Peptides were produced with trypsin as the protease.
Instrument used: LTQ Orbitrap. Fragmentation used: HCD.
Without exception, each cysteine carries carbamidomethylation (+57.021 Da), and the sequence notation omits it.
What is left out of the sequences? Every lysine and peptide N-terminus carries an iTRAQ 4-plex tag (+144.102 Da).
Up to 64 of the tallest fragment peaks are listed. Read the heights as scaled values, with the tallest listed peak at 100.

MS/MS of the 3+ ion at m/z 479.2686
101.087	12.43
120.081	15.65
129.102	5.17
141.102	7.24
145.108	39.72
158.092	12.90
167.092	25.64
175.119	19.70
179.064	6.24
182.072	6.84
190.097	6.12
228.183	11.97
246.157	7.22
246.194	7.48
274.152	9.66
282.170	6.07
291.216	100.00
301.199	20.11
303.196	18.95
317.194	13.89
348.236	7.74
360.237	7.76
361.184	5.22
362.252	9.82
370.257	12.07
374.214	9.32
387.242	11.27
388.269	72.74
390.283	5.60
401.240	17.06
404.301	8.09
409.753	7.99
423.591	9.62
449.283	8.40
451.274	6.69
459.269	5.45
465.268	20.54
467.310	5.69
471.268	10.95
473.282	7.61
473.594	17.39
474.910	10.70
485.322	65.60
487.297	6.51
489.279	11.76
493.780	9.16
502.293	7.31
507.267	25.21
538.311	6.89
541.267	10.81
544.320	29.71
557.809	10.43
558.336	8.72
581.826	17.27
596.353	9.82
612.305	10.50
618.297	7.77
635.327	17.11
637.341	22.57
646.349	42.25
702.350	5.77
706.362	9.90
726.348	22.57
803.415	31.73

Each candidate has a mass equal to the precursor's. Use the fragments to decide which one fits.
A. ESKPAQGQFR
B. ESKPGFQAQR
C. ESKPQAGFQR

Select A (ESKPAQGQFR). How many b and y ions match? 14 for A, 9 for B and 11 for C.

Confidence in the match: 99%
Peak assignments:
m/z 120.081: imm(F)
m/z 145.108: cleaved tag
m/z 158.092: y1-NH3
m/z 175.119: y1
m/z 246.157: a1
m/z 274.152: b1
m/z 317.194: b3++
m/z 361.184: b2
m/z 401.240: b5++
m/z 465.268: b6++
m/z 473.594: precursor-NH3+++
m/z 493.780: b7++
m/z 507.267: y4
m/z 538.311: y8++
m/z 557.809: b8++
m/z 581.826: y9++
m/z 618.297: y5-NH3
m/z 635.327: y5
m/z 706.362: y6
m/z 803.415: y7